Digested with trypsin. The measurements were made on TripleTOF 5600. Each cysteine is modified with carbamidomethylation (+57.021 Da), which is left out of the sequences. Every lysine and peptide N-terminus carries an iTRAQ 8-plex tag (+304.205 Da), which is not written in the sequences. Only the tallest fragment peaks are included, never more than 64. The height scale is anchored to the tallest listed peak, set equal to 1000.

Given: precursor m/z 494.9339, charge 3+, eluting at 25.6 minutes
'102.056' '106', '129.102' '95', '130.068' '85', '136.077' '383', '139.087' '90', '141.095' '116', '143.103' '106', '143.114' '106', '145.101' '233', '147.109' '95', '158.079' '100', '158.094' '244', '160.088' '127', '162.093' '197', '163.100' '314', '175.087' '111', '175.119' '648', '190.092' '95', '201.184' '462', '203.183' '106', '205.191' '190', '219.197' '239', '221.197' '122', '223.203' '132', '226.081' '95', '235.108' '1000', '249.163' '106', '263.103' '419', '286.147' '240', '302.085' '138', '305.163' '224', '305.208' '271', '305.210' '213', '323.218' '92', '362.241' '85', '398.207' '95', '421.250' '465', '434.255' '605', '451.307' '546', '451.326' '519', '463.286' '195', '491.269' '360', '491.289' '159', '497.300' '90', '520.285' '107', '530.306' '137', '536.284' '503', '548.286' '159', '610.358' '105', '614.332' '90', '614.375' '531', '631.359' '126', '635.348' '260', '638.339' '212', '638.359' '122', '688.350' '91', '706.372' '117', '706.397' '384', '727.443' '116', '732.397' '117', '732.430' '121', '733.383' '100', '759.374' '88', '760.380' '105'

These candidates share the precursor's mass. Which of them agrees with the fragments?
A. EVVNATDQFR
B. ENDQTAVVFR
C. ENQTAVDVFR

C, that is, ENQTAVDVFR.

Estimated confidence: 90%
Fragment annotation: 175.119 [y1]; 421.250 [y3]; 536.284 [y4]; 635.348 [y5]; 706.397 [y6]; 434.255 [b1]; 158.094 [y1-17]; 305.163 [y2-17]; 760.380 [b4-17]; 102.056 [immonium E]; 305.210 [intact tag]